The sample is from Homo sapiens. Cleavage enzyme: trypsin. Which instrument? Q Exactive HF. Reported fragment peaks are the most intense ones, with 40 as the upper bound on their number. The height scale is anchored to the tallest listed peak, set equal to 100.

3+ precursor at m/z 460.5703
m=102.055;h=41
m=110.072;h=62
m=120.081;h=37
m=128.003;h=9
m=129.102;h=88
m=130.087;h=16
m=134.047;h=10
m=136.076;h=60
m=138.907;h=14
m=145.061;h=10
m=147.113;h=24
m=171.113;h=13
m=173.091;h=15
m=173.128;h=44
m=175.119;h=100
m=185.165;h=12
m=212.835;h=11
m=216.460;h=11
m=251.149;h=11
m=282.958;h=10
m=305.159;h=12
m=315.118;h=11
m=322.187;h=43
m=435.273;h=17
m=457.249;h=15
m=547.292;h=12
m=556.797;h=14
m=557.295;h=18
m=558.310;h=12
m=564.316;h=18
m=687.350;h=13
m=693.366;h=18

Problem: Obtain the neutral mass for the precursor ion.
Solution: It is 1378.689 Da, since (m/z − 1.00728) × 3 gives that value.

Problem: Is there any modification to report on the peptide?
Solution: No, there is none to report.

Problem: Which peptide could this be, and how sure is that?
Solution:
1. TRQATEEELFR	firm

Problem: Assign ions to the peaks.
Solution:
102.055: imm. E
120.081: imm. F
175.119: y1
305.159: y2-NH3
322.187: y2
435.273: y3
457.249: b4
547.292: y4-NH3
558.310: b5
564.316: y4
687.350: b6
693.366: y5